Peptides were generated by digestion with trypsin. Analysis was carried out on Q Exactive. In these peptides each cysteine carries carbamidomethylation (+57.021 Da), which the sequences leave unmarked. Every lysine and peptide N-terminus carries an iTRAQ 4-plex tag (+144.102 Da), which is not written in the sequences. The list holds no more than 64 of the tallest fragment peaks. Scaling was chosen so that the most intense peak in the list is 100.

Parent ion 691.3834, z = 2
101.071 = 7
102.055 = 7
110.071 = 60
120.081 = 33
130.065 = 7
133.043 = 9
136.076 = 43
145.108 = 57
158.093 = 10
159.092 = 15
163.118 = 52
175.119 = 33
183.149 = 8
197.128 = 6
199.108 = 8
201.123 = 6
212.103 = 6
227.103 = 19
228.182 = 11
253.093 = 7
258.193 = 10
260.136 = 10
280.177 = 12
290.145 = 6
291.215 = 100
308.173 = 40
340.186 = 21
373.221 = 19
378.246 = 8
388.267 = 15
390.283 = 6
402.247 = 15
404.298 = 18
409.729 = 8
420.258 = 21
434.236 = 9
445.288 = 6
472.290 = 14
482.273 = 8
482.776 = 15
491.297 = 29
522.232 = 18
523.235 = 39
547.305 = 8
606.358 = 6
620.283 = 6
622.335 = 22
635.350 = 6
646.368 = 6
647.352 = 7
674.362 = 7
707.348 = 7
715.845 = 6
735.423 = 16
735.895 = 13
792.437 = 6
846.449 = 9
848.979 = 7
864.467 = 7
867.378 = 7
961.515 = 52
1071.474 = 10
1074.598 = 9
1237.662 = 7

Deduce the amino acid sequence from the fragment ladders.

Charge 2+ and m/z 691.3834 put the neutral mass of the precursor at 1380.752 Da.

y ladder, read from the C-terminal end, beginning with water plus a proton (19.018):
y1 291.215: +272.197 = K(+144.10)
y2 420.258: +129.043 = E
y3 491.297: +71.039 = A
y4 622.335: +131.038 = M
y5 735.423: +113.088 = L/I
y6 864.467: +129.044 = E
y7 961.515: +97.048 = P
y8 1074.598: +113.083 = L/I
Step from the final y ion to the whole peptide (MH+): 307.16 = Y with the terminal +144.10

Beginning at a proton (1.007), read the b ions from the N-terminus:
b1 308.173: +307.166 = Y with the terminal +144.10
b? 647.352: +339.179 = a gap of unknown composition

The peptide in the match is YLPELMAEK, at 1380.757 Da by calculation. The steps do not tell L from I, so the letters chosen there are not shown by the ladders.

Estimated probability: 99%
Fragment ions: E immonium = 102.055, Y immonium = 136.076, whole tag = 145.108, a1 = 280.177, y1 = 291.215, b1 = 308.173, int(LPE) = 340.186, y2-H2O = 402.247, y2 = 420.258, y3 = 491.297, y4 = 622.335, b4 = 647.352, y5 = 735.423, y6-H2O = 846.449, y6 = 864.467, y7 = 961.515, y8 = 1074.598